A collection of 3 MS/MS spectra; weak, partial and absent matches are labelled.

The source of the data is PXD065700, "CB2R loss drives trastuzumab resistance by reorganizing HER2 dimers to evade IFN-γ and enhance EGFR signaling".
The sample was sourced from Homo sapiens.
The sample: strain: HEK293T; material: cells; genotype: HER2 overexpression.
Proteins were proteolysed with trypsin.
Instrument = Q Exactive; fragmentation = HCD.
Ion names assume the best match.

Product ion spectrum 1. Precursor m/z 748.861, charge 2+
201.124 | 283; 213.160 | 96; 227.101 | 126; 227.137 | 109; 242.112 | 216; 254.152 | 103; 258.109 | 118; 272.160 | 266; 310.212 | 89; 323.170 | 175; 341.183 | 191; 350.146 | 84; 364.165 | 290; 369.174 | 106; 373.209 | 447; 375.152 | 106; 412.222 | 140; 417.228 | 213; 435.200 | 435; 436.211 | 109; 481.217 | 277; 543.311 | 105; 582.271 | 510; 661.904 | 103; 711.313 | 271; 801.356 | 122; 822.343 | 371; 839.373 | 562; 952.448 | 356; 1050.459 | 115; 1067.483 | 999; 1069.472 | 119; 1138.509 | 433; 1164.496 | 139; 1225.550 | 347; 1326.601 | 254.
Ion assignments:
ion	m/z
internal VT	201.124
b(3)-H2O	254.152
internal QE	258.109
b(3)	272.160
b(4)-H2O	341.183
y(3)	364.165
internal TSAN[Deamidated]	375.152
b(5)-H2O	412.222
y(4)	435.200
y(5)	582.271
y(6)	711.313
y(7)-NH3	822.343
y(7)	839.373
y(8)	952.448
y(9)-NH3	1050.459
y(9)	1067.483
y(10)	1138.509
y(11)	1225.550
y(12)	1326.601
Putative peptide: AVTSAN[Deamidated]IQEFAGC[Carbamidomethyl]K, probability 98%
Backbone bonds with an ion: 10 of 13
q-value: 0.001
Order taken from the database: A1-V2, G12-K14

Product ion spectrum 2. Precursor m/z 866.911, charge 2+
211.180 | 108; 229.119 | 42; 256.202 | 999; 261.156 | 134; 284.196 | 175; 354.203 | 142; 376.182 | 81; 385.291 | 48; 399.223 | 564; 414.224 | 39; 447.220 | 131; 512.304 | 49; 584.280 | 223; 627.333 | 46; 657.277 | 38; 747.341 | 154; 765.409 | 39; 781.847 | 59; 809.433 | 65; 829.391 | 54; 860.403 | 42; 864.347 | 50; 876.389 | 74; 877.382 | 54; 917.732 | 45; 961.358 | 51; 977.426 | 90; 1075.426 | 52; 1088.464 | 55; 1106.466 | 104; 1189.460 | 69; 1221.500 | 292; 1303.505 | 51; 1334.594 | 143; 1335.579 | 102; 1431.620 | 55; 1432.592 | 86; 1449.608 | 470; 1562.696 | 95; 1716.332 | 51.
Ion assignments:
ion	m/z
internal LD	229.119
a(2)	256.202
y(3)	261.156
b(2)	284.196
y(4)	376.182
b(3)	399.223
y(5)	447.220
b(4)	512.304
y(6)	584.280
b(5)	627.333
y(7)	747.341
y(14)(2+)	781.847
y(8)	876.389
y(9)	977.426
y(10)-H2O	1088.464
y(10)	1106.466
y(11)	1221.500
y(12)	1334.594
y(13)-H2O	1431.620
y(13)-NH3	1432.592
y(13)	1449.608
y(14)	1562.696
Putative peptide: [Carbamidomethyl]-LLDIDETEYHADGGK, probability 75%

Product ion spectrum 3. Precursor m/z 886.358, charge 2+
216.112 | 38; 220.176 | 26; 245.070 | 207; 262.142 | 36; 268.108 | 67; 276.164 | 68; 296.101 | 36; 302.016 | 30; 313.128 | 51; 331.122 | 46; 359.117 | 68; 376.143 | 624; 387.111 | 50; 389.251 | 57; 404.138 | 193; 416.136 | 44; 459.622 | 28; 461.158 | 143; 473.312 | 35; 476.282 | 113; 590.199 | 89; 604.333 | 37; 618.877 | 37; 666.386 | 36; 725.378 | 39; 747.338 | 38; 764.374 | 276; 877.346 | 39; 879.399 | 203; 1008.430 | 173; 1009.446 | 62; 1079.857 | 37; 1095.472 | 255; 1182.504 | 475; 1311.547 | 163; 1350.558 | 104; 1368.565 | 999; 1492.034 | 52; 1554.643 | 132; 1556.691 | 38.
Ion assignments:
ion	m/z
y(2)	276.164
a(2)	376.143
y(3)	389.251
b(2)	404.138
b(3)	461.158
y(4)	476.282
b(4)	590.199
y(5)	604.333
y(6)-NH3	747.338
y(6)	764.374
precursor-H2O(2+)	877.346
y(7)	879.399
y(8)	1008.430
y(9)	1095.472
y(10)	1182.504
y(11)	1311.547
y(12)-H2O	1350.558
y(12)	1368.565
y(13)	1554.643
Putative peptide: [Carbamidomethyl]-C[Carbamidomethyl]WGESSEDC[Carbamidomethyl]QSLTR, probability 90%
Backbone bonds with an ion: 12 of 13
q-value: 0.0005
Order taken from the database: T13-R14